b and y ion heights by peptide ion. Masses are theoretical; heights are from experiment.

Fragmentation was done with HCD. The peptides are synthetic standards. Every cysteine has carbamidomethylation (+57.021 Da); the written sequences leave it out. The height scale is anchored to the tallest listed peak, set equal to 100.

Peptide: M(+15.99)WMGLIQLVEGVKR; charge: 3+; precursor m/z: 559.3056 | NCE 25
175.1190 3 y1
230.1555 1 y4^2
294.6768 2 y5^2
334.1220 21 b2
344.2110 5 y6^2
400.7531 4 y7^2
402.2823 1 y3
459.3038 12 y4
464.7823 9 y8^2
465.1625 16 b3
521.3244 15 y9^2
522.1840 2 b4
577.8664 6 y10^2
588.3464 25 y5
606.3771 80 y11^2
635.2680 9 b5
671.8974 100 y12^2
687.4148 19 y6
748.3521 6 b6
764.9371 16 y13^2
800.4988 12 y7
876.4106 8 b7
928.5574 6 y8
989.4947 5 b8
1041.6415 1 y9

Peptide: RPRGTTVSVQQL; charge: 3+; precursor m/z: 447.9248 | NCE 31
132.1019 17 y1
260.1605 6 y2
335.1932 3 b6^2
384.7274 7 b7^2
428.2434 84 b8^2
477.7776 77 b9^2
487.2875 2 y4
541.8069 100 b10^2
605.8362 22 b11^2
768.4475 1 b7
855.4796 3 b8
954.5479 6 b9
1082.6066 2 b10

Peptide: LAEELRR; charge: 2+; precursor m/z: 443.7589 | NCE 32
175.1190 100 y1
185.1284 66 b2
287.1770 53 y4^2
314.1711 9 b3
331.2201 7 y2
351.6983 36 y5^2
387.2169 85 y6^2
443.2137 17 b4
573.3467 14 y4
702.3893 28 y5
712.3988 30 b6
773.4265 25 y6

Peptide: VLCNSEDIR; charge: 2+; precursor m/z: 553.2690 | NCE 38
175.1190 20 y1
213.1598 12 b2
288.2030 100 y2
403.2299 9 y3
532.2725 6 y4
619.3046 19 y5
733.3475 52 y6
893.3782 75 y7
1006.4622 15 y8

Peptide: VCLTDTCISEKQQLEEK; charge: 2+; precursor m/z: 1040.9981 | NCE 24
276.1554 50 y2
911.4485 100 y15^2
991.4639 50 y16^2
1118.5688 100 y9

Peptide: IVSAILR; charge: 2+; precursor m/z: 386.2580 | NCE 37
175.1190 44 y1
213.1598 9 b2
288.2030 9 y2
371.2289 2 b4
401.2871 7 y3
472.3242 9 y4
559.3562 100 y5
658.4246 24 y6

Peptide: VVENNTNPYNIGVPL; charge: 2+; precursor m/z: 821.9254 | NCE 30
199.1441 1 b2
229.1547 100 y2
657.3203 1 b6
771.3632 4 b7
1031.4792 1 b9
1145.5222 2 b10
1258.6062 3 b11

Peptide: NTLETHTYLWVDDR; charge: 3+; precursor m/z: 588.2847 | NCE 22
175.1190 2 y1
216.0979 31 b2
252.6243 2 y4^2
290.1459 15 y2
329.1819 4 b3
345.6639 12 y5^2
402.2060 5 y6^2
405.1729 13 y3
504.2412 28 y4
537.2667 2 b9^2
602.7909 2 y9^2
630.3064 2 b10^2
653.3148 13 y10^2
690.3206 34 y5
717.8361 29 y11^2
774.3781 100 y12^2
803.4046 12 y6
824.9019 12 y13^2
960.4421 7 b8
966.4680 4 y7
1067.5156 3 y8
1073.5262 14 b9

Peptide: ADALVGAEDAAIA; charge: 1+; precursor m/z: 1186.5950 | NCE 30
258.1085 90 b3
371.1925 100 b4
470.2609 54 b5
527.2824 32 b6
598.3195 44 b7
727.3621 35 b8
842.3890 39 b9
913.4261 43 b10
984.4633 31 b11

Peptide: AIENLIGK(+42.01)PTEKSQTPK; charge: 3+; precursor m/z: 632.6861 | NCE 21
185.1284 14 b2
244.1656 3 y2
314.1711 4 b3
428.2140 6 b4
508.2746 10 y9^2
541.2980 20 b5
593.3273 8 y10^2
621.8381 93 y11^2
654.3821 8 b6
678.3801 100 y12^2
734.9221 18 y13^2
791.9436 38 y14^2
856.4649 65 y15^2
918.4891 4 y8
1015.5419 3 y9

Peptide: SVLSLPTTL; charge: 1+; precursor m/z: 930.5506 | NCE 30
187.1077 18 b2
233.1496 15 y2
300.1918 14 b3
334.1973 5 y3
387.2238 18 b4
431.2500 100 y4
500.3079 3 b5
544.3341 6 y5